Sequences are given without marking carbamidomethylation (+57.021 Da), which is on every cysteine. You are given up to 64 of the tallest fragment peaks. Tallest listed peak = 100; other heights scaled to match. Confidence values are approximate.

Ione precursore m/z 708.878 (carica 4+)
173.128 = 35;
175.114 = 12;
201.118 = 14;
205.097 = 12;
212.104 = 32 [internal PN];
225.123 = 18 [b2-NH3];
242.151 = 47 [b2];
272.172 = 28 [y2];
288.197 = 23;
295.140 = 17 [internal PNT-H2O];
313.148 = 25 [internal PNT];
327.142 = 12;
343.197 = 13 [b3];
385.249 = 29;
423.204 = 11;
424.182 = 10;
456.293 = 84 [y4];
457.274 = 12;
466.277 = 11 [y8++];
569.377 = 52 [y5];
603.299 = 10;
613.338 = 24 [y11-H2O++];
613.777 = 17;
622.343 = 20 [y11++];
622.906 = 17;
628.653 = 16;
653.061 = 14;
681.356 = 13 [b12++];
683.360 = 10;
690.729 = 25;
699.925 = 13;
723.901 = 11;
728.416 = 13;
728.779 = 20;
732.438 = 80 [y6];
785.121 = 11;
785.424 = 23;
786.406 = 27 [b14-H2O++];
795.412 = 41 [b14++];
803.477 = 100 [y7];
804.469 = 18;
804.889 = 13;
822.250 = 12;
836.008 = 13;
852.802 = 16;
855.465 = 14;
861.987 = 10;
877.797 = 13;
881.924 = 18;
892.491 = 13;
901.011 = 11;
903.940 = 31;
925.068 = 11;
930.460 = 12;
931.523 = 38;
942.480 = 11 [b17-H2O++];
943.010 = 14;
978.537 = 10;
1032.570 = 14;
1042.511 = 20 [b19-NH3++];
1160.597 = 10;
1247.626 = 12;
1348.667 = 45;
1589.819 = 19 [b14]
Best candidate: LQTSFDLTRLDALDPNTQAYLALPR
Probability correct: 99%
PTMs: none | Matched intensity: 49% | Bonds covered: 10 of 24 | Protein: Acetyl-CoA carboxylase ACC1 (ACC1, S8FE00) | Organism: Toxoplasma gondii | Precursor neutral mass: 2831.483 Da | Residues the ladder does not order: L1-Q2, S4-A12, L13-D14, P15-T17, A22-L23, P24-R25

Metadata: This one is from Toxoplasma gondii ME49. Proximity-labelling proteomics in Toxoplasma gondii to map protein neighbourhoods of the inner conoid. CF5-TurboID samples were compared with cytosolic TurboID controls, and N- and C-terminal ICAT TurboID fusions were compared with matching controls, with two to three biological replicates each. Experimental condition: extract: streptavidin enrichment of biotinylated proteins, in-gel tryptic digest. Protease: trypsin.